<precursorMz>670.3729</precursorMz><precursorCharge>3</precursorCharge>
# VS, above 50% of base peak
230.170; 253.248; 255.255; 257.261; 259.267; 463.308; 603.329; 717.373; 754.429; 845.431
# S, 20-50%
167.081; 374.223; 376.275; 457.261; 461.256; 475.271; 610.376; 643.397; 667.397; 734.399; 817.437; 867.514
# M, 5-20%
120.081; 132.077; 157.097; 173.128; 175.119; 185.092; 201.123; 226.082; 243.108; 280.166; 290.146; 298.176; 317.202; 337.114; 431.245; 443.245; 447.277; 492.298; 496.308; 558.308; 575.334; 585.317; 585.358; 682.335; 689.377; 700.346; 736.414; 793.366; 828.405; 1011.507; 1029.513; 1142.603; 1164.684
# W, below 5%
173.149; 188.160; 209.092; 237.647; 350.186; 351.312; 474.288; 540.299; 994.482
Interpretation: [TMT6plex]-SGTQNQPSLLSGFSK[TMT6plex]
How sure: firm
Also possible: none
Elemental formula: C82[13C]8H147N21[15N]2O28 | Monoisotopic mass: 2008.0995 Da | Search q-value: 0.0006 | Residues the ladder does not order: P7-S8
Fragment annotation: b_6 845.43, y_5 754.43, b_5 717.37, b_4 603.33, cleaved tag 230.17, y_2 463.31, b_3 475.27, y_4 667.40, y_1 376.28, a_6 817.44, internal PS-18 167.08, b_2 374.22, y_6 867.51, b_3-18 457.26, y_3 610.38, b_5-17 700.35, internal PS 185.09, b_6-17 828.41, b_4-18 585.32, Imm-F 120.08, a_3 447.28, internal PSL-18 280.17, b_1 317.20, a_5 689.38, a_4 575.33, b_8 1029.51, internal QN 243.11, internal PS-28 157.10, b_8-18 1011.51, internal PSL 298.18, y_9 1164.68, b_9 1142.60, internal SL 201.12, y_5-18 736.41, internal SL-28 173.13

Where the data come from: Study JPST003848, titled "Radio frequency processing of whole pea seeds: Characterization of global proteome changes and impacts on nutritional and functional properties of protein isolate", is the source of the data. Sample species: Lathyrus oleraceus subsp. oleraceus. Conditions of this sample: material: seed protein isolate. Enzymatic digestion was performed using trypsin. Instrument = Q Exactive.